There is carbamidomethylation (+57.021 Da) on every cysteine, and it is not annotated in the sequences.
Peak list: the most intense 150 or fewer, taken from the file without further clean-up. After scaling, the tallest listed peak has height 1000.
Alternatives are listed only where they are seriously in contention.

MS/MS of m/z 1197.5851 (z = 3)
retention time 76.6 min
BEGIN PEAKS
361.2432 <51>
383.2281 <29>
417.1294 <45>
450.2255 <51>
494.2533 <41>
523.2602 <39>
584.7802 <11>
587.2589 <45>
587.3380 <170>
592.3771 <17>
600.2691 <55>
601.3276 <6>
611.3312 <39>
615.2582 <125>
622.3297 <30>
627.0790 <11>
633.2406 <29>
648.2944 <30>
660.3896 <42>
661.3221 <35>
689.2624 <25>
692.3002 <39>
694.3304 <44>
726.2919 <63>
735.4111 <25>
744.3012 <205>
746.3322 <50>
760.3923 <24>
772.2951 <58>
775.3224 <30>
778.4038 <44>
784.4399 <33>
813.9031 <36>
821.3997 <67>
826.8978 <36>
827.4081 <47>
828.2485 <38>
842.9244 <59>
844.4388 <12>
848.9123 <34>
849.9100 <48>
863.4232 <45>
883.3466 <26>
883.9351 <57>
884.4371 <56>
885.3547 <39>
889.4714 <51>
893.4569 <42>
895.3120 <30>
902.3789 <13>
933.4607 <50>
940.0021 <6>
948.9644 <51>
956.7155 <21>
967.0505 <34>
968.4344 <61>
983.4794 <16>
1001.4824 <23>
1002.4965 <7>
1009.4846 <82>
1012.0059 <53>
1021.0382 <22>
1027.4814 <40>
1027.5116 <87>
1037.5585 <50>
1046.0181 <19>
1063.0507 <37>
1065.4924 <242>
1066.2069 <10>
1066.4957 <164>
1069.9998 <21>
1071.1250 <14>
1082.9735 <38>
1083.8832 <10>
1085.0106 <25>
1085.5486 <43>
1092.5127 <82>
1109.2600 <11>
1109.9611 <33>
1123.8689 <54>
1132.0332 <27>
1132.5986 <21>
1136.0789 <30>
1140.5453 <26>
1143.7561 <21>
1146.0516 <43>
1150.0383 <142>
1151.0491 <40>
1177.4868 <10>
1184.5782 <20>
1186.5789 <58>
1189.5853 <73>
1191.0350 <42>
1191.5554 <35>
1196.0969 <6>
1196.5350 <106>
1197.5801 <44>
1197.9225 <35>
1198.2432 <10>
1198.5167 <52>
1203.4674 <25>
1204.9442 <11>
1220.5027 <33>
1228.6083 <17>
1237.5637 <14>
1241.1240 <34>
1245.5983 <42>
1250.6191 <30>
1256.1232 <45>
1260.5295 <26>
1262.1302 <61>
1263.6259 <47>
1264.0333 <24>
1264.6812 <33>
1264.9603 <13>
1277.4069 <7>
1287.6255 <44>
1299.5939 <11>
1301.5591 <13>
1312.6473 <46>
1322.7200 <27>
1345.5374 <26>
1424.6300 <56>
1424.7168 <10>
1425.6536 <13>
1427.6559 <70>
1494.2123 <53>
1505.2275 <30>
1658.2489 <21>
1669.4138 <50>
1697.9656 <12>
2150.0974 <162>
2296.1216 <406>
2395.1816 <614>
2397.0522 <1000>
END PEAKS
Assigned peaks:
- 361.2432: y3
- 523.2602: b5
- 587.3380: y5
- 622.3297: b6
- 648.2944: y11++
- 735.4111: b7
- 821.3997: y7
- 863.4232: y15++
- 883.9351: b18++
- 884.4371: b18++ isotope
- 933.4607: b19++
- 968.4344: y8
- 1027.5116: b21++
- 1065.4924: y9
- 1066.4957: y9 isotope
- 1189.5853: b24-NH3++
- 1191.5554: prec-H2O+++
- 1197.5801: prec+++
- 1197.9225: prec+++ isotope
- 1263.6259: b25++
- 1424.6300: y12
- 1424.7168: b14
- 1494.2123: b29-NH3++
- 2150.0974: b22-NH3
- 2296.1216: b23
- 2395.1816: b24
Suggested sequence: VSHQAVLSVDETGTEAAAVSTIEVMPM(ox)SM(ox)PETIK - 0.90
Mods: oxidation on M27 and oxidation on M29
Theoretical neutral mass: 3589.7202 Da
Bonds covered: 15 of 33
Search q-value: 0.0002
From protein: Serpin family A member 4 (LOC116046957, A0A8C9YKM6)
Measured neutral mass: 3589.733 Da
Order not fixed by the main ion series: V1-A5, S8-T14, E15-A18, S20-T21, S28-M29, P30-E31, T32-K34

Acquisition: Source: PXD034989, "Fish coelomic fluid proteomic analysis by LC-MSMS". enzyme=trypsin. What were the spectra measured on? timsTOF Pro.